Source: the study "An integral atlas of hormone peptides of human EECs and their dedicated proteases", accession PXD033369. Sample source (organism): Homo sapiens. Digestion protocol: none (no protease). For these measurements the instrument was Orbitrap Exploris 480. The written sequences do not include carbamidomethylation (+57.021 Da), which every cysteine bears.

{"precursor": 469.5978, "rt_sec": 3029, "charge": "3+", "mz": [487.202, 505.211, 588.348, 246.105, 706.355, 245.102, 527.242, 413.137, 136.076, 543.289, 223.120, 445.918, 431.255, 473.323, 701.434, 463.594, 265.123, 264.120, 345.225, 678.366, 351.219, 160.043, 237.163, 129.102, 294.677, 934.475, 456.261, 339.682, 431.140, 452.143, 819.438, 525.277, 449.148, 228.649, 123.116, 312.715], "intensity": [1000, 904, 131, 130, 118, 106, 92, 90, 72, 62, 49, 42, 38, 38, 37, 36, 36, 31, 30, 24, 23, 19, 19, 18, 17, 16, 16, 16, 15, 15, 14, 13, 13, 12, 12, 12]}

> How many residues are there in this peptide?
Residue count: 12.

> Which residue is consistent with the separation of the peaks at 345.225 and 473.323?
The step is 128.098; lysine (K) has residue mass 128.095 and matches it.

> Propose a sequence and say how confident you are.
DRLASYLDKVRA - 0.99

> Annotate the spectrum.
588.348,y5+
706.355,b6+
136.076,imm(Y)
543.289,b5+
431.255,y11+++
473.323,y4+
701.434,y6+
463.594,prec-H2O+++
345.225,y3+
351.219,y6++
237.163,y4++
294.677,y5++
934.475,b8+
456.261,b4+
819.438,b7+
525.277,b5-H2O+
228.649,y4-NH3++